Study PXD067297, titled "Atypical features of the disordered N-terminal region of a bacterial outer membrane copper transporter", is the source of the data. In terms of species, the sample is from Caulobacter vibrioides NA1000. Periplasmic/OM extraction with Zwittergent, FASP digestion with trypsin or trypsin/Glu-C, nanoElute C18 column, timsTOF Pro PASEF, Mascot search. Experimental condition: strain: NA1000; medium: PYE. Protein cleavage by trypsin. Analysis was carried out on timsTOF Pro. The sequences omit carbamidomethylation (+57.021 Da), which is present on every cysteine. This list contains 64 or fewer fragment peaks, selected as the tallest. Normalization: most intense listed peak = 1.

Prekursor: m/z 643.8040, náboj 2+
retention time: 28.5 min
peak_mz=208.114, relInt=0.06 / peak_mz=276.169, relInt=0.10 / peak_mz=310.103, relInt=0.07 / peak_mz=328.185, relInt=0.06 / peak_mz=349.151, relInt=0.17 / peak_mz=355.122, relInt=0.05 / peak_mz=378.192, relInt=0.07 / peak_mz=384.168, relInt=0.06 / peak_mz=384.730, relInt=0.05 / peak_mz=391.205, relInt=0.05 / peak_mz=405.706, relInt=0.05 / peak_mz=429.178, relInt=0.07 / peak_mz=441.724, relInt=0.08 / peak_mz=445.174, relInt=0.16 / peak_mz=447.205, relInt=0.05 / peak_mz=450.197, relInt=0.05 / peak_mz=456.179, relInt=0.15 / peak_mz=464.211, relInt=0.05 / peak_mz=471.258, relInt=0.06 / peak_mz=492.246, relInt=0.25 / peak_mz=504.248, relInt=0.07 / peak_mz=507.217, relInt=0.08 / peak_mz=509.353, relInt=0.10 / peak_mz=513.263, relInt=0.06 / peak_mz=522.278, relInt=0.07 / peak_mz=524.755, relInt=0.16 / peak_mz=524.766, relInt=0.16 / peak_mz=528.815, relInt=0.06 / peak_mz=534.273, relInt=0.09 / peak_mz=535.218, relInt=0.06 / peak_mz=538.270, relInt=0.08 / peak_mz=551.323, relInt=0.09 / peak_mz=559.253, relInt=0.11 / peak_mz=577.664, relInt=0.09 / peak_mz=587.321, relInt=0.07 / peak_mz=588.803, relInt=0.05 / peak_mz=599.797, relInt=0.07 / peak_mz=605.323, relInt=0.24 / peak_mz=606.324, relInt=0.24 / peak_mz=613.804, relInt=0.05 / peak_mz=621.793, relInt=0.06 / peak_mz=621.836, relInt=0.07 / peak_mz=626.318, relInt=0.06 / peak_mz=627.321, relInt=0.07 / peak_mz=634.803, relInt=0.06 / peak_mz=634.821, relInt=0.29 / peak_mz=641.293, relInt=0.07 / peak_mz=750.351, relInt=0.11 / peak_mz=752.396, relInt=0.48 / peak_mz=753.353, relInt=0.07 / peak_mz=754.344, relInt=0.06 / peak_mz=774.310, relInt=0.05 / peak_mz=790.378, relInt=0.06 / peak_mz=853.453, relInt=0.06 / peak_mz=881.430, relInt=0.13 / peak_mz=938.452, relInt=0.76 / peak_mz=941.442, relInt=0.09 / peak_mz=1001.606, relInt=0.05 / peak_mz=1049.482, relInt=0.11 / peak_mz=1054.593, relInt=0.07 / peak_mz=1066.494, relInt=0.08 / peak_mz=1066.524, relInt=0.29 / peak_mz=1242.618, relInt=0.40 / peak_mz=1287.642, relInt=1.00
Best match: GYQGEFLTDTR (confident, 99%)
Formula: C56H83N15O20
Bonds covered: 7 of 10
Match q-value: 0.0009
Taxon: Caulobacter vibrioides
Peptide ends: one end was not made by the enzyme
Assigned peaks: 938.452: y8, 752.396: y6, 1066.524: y9, 492.246: y4, 605.323: y5, 349.151: b3, 524.755: y9-H2O++, 881.430: y7, 1049.482: y9-NH3, 276.169: y2, 587.321: y5-H2O, 535.218: b5, 634.803: parent-H2O++